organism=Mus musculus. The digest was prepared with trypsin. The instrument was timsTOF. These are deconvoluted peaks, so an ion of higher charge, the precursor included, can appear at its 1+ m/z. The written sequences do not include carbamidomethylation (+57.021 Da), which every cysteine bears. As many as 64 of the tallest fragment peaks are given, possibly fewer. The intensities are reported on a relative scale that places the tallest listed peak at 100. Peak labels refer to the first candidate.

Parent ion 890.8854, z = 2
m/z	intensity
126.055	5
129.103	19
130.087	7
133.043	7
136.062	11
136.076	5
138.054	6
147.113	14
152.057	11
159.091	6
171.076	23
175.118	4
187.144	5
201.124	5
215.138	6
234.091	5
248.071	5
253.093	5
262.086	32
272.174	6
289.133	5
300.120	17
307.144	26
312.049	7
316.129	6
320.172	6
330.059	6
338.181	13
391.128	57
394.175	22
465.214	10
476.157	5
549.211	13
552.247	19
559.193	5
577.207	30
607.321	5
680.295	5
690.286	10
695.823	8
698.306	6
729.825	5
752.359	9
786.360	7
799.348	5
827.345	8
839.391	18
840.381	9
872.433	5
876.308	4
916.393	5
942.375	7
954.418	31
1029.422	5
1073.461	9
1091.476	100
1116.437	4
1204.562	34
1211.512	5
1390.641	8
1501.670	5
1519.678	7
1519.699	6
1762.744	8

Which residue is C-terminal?
Residue: lysine (K).

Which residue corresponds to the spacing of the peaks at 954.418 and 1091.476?
Gap of 137.058 observed, consistent with residue mass 137.059 for histidine (H).

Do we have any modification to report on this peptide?
No, none to report.

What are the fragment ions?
{"y1+": 147.113, "y2+": 307.144, "y3+": 394.175, "y4+": 465.214, "y5+": 552.247, "y7+": 752.359, "y8+": 839.391, "y9+": 954.418, "y10+": 1091.476, "y11+": 1204.562, "y12+": 1390.641, "y12++": 695.823, "y13+": 1519.678, "b2+": 262.086, "b3+": 391.128, "b4+": 577.207, "b5+": 690.286, "b6+": 827.345, "b7+": 942.375, "b9+": 1116.437, "y1-H2O+": 129.103, "y1-NH3+": 130.087, "y2-H2O+": 289.133, "y10-H2O+": 1073.461, "y13-H2O+": 1501.670, "b4-H2O+": 559.193, "b10-H2O+": 1211.512, "a2+": 234.091, "a4+": 549.211, "internal SL": 201.124, "internal SC": 248.071, "internal HD": 253.093, "internal EW": 316.129, "internal CEW": 476.157, "Imm-C(cam)": 133.043, "Imm-W": 159.091}

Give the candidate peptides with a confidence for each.
TCEWIHDSSLSASCK - 99%